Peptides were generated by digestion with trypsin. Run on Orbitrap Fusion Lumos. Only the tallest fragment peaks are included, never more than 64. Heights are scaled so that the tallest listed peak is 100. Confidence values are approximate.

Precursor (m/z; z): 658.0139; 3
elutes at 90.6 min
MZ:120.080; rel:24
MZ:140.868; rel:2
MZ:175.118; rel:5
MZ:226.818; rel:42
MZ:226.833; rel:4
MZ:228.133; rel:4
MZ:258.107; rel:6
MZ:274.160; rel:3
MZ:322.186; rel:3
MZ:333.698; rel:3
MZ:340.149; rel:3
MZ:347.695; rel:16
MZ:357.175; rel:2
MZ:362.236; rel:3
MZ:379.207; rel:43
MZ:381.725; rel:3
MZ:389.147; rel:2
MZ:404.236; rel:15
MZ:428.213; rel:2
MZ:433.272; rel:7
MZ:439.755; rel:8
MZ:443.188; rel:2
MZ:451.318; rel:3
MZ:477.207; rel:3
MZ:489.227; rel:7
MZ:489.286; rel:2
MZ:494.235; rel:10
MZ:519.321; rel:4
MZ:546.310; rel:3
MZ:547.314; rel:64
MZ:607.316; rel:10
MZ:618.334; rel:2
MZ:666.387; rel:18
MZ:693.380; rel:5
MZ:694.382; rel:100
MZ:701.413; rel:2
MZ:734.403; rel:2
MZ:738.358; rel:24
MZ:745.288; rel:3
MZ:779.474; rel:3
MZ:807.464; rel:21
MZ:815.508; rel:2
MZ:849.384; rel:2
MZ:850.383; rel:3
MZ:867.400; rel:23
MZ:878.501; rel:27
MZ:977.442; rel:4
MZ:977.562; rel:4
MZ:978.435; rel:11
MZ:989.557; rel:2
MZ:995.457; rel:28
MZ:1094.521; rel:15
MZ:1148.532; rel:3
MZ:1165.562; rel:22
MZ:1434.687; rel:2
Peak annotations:
| m/z | ion |
|---|---|
| 175.12 | y(1) +R |
| 322.19 | y(2) +F |
| 379.21 | y(3) +G |
| 494.24 | y(4) +D |
| 607.32 | y(5) +L |
| 738.36 | y(6) +M |
| 867.40 | y(7) +E |
| 995.46 | y(8) +Q |
| 1094.52 | y(9) +V |
| 1165.56 | y(10) +A |
| 362.24 | b(1) +(tmtpro)-G |
| 433.27 | b(2) +A |
| 547.31 | b(3) +N |
| 694.38 | b(4) +F |
| 807.46 | b(5) +I |
| 878.50 | b(6) +A |
| 977.56 | b(7) +V |
| 477.21 | y(4)-NH3 |
| 849.38 | y(7)-H2O |
| 977.44 | y(8)-H2O |
| 978.44 | y(8)-NH3 |
| 489.23 | y(8)-H2O++ |
| 1148.53 | y(10)-NH3 |
| 519.32 | a(3) |
| 666.39 | a(4) |
| 779.47 | a(5) |
| 228.13 | internal-VQ |
| 258.11 | internal-QE |
| 357.18 | internal-VQE |
| 389.15 | internal-QEM |
| 428.21 | internal-AVQE |
| 120.08 | F immonium |
| 850.38 | y(7)-H2O isotope |
Candidate: (tmtpro)-GANFIAVQEMLDGFR (75%)
Measured neutral mass: 1971.020 Da